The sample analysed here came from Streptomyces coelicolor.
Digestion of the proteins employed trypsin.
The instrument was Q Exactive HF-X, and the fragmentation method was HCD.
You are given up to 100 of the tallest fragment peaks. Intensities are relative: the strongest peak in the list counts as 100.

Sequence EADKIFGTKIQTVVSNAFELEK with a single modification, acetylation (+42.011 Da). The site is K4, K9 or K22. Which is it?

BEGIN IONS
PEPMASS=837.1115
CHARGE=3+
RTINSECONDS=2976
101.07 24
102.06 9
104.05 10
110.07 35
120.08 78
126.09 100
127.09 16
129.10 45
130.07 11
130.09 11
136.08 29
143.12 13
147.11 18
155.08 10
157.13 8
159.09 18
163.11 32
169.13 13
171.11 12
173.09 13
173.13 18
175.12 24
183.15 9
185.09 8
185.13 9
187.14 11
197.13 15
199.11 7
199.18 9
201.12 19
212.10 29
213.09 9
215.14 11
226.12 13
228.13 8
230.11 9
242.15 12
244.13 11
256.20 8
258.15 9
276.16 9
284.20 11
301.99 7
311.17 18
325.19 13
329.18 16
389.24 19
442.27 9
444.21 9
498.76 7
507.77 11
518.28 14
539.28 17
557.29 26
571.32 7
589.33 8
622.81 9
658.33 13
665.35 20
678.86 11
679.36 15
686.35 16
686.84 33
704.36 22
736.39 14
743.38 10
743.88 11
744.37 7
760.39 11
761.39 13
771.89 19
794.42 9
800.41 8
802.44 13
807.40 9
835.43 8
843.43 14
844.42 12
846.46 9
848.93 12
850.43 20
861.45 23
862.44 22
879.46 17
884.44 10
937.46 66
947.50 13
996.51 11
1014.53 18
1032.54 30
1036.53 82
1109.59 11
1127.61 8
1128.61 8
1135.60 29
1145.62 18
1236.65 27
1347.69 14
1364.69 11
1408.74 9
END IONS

site: K9 | peptide: EADKIFGTK[+42.0106]IQTVVSNAFELEK. Putting the modification on K9 matches b5 at 557.29, b6 at 704.36 and b8 at 862.44; putting it on K4 does not. y8 at 937.46, b9 at 1032.54 and y9 at 1036.53 will fit K9 but will not fit K22.

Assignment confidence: 98%
Fragment annotation: {"imm K(ac)-NH3": 126.09, "y9": 1036.53, "imm F": 120.08, "y8": 937.46, "y1-H2O": 129.10, "b9": 1032.54, "y10": 1135.60, "int. QT-H2O": 212.10, "y11": 1236.65, "b5": 557.29, "imm Q": 101.07, "b6": 704.36, "b8": 862.44, "y5": 665.35, "y7": 850.43, "y3": 389.24, "int. TV": 201.12, "b9-H2O": 1014.53, "b10": 1145.62, "int. TV-CO": 173.13, "y1": 147.11, "int. GTK[+42.0106]-H2O": 311.17, "b5-H2O": 539.28, "b6-H2O": 686.35, "int. GTK[+42.0106]": 329.18, "b12-NH3++": 679.36, "y12-NH3": 1347.69, "y6": 736.39, "y4": 518.28, "a2": 173.09, "b7": 761.39, "imm K(ac)": 143.12, "int. IQ": 242.15, "b8-H2O": 844.42, "b9-H2O++": 507.77, "int. K[+42.0106]I": 284.20, "y1-NH3": 130.09, "int. DK": 244.13, "b12-H2O++": 678.86, "y12": 1364.69, "b4": 444.21, "a1": 102.06, "int. QT": 230.11, "y2-H2O": 258.15, "int. GTK[+42.0106]I": 442.27, "y2": 276.16, "int. K[+42.0106]I-CO": 256.20, "b10-H2O M+1": 1128.61, "b10-H2O": 1127.61}